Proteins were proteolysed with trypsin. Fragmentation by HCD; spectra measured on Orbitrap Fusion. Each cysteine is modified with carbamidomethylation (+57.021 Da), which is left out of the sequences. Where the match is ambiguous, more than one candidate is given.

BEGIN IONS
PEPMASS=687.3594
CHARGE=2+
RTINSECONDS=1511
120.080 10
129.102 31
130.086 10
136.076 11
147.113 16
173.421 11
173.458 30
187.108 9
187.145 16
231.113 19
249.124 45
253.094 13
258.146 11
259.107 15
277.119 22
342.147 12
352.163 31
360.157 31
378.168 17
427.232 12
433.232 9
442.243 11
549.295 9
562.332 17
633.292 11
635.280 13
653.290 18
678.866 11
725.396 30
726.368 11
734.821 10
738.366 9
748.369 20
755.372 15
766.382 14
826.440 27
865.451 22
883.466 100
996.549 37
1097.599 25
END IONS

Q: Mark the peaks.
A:
y1 +K 147.11
y5 562.33
y6 +Y 725.40
y7 +T 826.44
y8 +G 883.47
y9 +L 996.55
y10 +T 1097.60
b2 +EF 277.12
b3 +T 378.17
y1-H2O 129.10
y1-NH3 130.09
y8-H2O 865.45
y8-H2O++ 433.23
b2-H2O 259.11
b3-H2O 360.16
a2 249.12
F immonium 120.08
Y immonium 136.08

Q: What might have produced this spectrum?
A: EFTLGTYTGTRK [very strong]

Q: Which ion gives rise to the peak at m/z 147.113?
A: m/z 147.113 corresponds to y1, i.e. the last residue (K), charge 1+.

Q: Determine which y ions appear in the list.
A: y1, y5, y6, y7, y8, y9 and y10.

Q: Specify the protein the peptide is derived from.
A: SH3b domain-containing protein (HMPREF0397_0745, D5RC10), residues 351 to 362.

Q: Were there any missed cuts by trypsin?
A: Yes, 1; the enzyme did not cut after R11.